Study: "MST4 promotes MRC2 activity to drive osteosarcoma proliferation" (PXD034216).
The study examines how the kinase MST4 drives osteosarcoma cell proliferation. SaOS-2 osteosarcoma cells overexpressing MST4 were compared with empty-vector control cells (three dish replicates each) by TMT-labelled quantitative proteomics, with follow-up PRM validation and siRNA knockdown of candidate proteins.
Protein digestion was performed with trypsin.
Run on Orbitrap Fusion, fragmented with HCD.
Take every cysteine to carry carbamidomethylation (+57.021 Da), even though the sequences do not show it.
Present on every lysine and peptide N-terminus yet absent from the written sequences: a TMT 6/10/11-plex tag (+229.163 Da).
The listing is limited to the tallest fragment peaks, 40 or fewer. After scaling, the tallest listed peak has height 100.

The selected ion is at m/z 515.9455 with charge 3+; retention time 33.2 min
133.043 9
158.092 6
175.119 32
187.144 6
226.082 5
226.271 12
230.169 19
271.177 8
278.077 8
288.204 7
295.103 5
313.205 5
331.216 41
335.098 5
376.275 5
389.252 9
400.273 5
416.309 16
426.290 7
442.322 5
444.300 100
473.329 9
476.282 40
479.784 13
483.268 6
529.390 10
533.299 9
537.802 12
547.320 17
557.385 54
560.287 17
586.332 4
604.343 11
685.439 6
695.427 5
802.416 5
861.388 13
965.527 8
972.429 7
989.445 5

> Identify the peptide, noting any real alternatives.
TLIQN[-17.0265]CGASTIR
Reliability: fairly confident

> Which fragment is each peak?
444.300 (b2); 557.385 (b3); 331.216 (b1); 476.282 (y4); 175.119 (y1); 230.169 (whole tag); 547.320 (y5); 416.309 (a2); 861.388 (y8); 604.343 (y6); 529.390 (a3); 389.252 (y3); 133.043 (immonium C(cam)); 271.177 (y2-NH3); 288.204 (y2); 426.290 (b2-H2O); 972.429 (y9-NH3); 158.092 (y1-NH3); 685.439 (b4); 226.082 (int(QN[-17.0265])); 989.445 (y9); 586.332 (y6-H2O)

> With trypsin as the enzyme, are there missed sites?
Missed sites: 0.

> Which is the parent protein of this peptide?
T-complex protein 1 subunit gamma (CCT3, P49368), residues 450 to 461.

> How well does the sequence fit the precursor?
The deviation from the calculated m/z of 515.9467 is -2.4 ppm.